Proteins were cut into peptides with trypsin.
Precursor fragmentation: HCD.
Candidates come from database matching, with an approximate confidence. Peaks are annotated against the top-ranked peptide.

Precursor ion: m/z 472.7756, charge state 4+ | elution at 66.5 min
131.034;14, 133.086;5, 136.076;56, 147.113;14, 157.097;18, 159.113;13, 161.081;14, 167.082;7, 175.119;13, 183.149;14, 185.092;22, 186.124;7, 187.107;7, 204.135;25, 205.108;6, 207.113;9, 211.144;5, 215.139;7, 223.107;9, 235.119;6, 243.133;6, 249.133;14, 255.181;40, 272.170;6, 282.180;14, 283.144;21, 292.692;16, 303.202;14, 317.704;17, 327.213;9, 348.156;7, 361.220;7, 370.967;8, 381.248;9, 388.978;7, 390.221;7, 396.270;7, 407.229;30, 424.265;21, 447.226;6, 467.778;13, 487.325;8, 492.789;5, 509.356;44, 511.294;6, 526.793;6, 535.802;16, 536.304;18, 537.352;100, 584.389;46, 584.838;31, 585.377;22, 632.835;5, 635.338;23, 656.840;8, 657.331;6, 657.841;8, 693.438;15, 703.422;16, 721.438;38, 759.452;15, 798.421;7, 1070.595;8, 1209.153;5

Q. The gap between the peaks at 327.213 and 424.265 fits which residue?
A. Between the peaks lies a gap of 97.052, matching proline (P), for which the residue mass is 97.053.

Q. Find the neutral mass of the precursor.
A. (m/z − 1.00728) × 4 = 1887.073 Da.

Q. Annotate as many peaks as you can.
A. b5 537.352, Imm-Y 136.076, a5 509.356, b7 721.438, y2 204.135, b4 424.265, y10²⁺+i 536.304, b6²⁺ 317.704, b7-H2O 703.422, y6²⁺ 292.692, y10²⁺ 535.802, a7 693.438, int(PAL) 282.180, y3 303.202, y1 147.113, b3 327.213, int(PALV) 381.248, y5 487.325, y10 1070.595, int(PSY) 348.156, y2-NH3 187.107, a4 396.270, b7²⁺ 361.220, y2-H2O 186.124, int(PSYV) 447.226, y10-H2O²⁺ 526.793

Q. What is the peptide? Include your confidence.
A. LGRPLPSPSYVHPALVGK [confident, 99%]